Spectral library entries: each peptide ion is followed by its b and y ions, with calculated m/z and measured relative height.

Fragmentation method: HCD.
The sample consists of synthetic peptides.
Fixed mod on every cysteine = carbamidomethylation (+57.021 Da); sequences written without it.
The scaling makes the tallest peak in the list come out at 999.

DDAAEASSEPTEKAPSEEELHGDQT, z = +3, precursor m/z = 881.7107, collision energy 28
120.066 20 y1 | 231.061 480 b2 | 302.098 999 b3 | 373.135 420 b4 | 420.173 20 y4
502.178 220 b5 | 557.231 220 y5 | 573.215 160 b6 | 621.268 130 y11²⁺ | 656.786 20 y12²⁺
660.247 60 b7 | 670.315 80 y6 | 720.834 60 y13²⁺ | 785.355 30 y14²⁺ | 799.358 50 y7
835.879 30 y15²⁺ | 884.405 659 y16²⁺ | 928.401 50 y8 | 948.927 70 y17²⁺ | 992.443 200 y18²⁺
1035.958 529 y19²⁺ | 1057.443 30 y9 | 1071.477 619 y20²⁺ | 1135.998 370 y21²⁺ | 1144.475 60 y10
1171.517 180 y22²⁺ | 1207.036 30 y23²⁺ | 1241.528 320 y11 | 1312.565 90 y12 | 1440.660 20 y13

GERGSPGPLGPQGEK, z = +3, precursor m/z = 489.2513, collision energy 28
147.113 30 y1 | 279.648 80 y5²⁺ | 292.643 50 b6²⁺ | 308.158 90 y6²⁺ | 321.154 160 b7²⁺
333.177 90 y3 | 369.680 629 b8²⁺ | 413.227 420 y8²⁺ | 426.222 190 b9²⁺ | 454.733 140 b10²⁺
461.235 30 y4 | 487.226 150 b5 | 490.264 60 y10²⁺ | 558.288 370 y5 | 584.279 20 b6
595.799 20 b13²⁺ | 615.310 929 y6 | 641.300 999 b7 | 660.321 10 b14²⁺ | 728.394 300 y7
825.446 120 y8 | 851.437 60 b9 | 882.468 60 y9 | 908.458 40 b10

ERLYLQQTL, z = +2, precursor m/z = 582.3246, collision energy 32
132.102 220 y1 | 233.150 390 y2 | 281.653 10 b4²⁺ | 286.151 80 b2 | 338.195 50 b5²⁺
361.208 40 y3 | 399.235 70 b3 | 402.224 100 b6²⁺ | 466.253 40 b7²⁺ | 489.267 10 y4
516.777 60 b8²⁺ | 562.298 460 b4 | 675.382 769 b5 | 803.441 999 b6 | 931.500 480 b7
1032.547 60 b8

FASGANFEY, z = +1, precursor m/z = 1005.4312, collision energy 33
219.113 684 b2 | 306.145 314 b3 | 311.124 370 y2 | 363.166 500 b4 | 434.203 814 b5
458.192 407 y3 | 548.246 999 b6 | 695.315 611 b7

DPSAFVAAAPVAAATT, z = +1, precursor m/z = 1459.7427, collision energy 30
213.087 20 b2 | 221.113 30 y2 | 300.119 30 b3 | 371.156 180 b4 | 434.225 80 y5
518.225 569 b5 | 617.293 649 b6 | 630.346 539 y7 | 688.330 799 b7 | 701.383 130 y8
759.367 989 b8 | 830.404 999 b9 | 927.457 70 b10 | 1026.526 60 b11 | 1097.563 30 b12
1168.600 40 b13

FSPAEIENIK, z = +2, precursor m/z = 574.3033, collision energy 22
235.108 70 b2 | 457.253 999 y8²⁺ | 500.769 40 y9²⁺ | 616.366 10 y5 | 745.409 20 y6
913.499 70 y8

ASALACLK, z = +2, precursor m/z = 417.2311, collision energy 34
147.113 150 y1 | 159.076 400 b2 | 230.114 60 b3 | 260.197 280 y2 | 302.678 70 y5²⁺
343.198 60 b4 | 420.228 460 y3 | 491.265 999 y4 | 604.349 639 y5 | 675.386 450 y6
762.418 170 y7

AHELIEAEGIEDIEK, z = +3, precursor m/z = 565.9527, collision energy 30
147.113 110 y1 | 209.103 130 b2 | 276.155 110 y2 | 338.146 290 b3 | 347.182 30 b6²⁺
373.700 50 y6²⁺ | 382.701 40 b7²⁺ | 389.239 130 y3 | 451.230 500 b4 | 475.733 10 b9²⁺
504.266 230 y4 | 564.314 450 b5 | 623.314 40 y11²⁺ | 633.309 859 y5 | 693.357 549 b6
746.393 230 y6 | 764.394 450 b7 | 803.415 999 y7 | 893.436 70 b8 | 932.457 220 y8
950.458 210 b9 | 1003.494 110 y9 | 1132.537 10 y10

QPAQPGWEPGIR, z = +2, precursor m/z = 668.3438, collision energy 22
175.119 30 y1 | 226.119 20 b2 | 297.156 190 b3 | 425.214 70 b4 | 442.277 270 y4
456.240 210 y8²⁺ | 520.270 30 y9²⁺ | 555.788 20 y10²⁺ | 571.320 170 y5 | 604.315 30 y11²⁺
757.399 40 y6 | 814.421 60 y7 | 894.410 20 b8 | 911.473 999 y8 | 1039.532 30 y9
1110.569 50 y10

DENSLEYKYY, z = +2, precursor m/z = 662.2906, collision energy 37
182.081 440 y1 | 245.077 999 b2 | 345.145 420 y2 | 359.120 300 b3 | 446.152 250 b4
473.239 500 y3 | 559.236 40 b5 | 636.303 200 y4 | 688.278 50 b6 | 765.345 100 y5
878.429 50 y6 | 965.461 30 y7 | 1142.500 40 b9

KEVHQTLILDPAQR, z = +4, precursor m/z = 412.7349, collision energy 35
175.119 340 y1 | 236.137 549 y4²⁺ | 293.651 10 y5²⁺ | 303.178 290 y2 | 311.669 70 b5²⁺
362.193 290 b6²⁺ | 374.215 609 y3 | 418.735 470 b7²⁺ | 471.267 999 y4 | 475.277 230 b8²⁺
494.272 60 b4 | 531.819 30 b9²⁺ | 586.294 60 y5 | 589.332 40 b10²⁺ | 622.331 40 b5
723.378 90 b6 | 836.462 280 b7 | 949.547 100 b8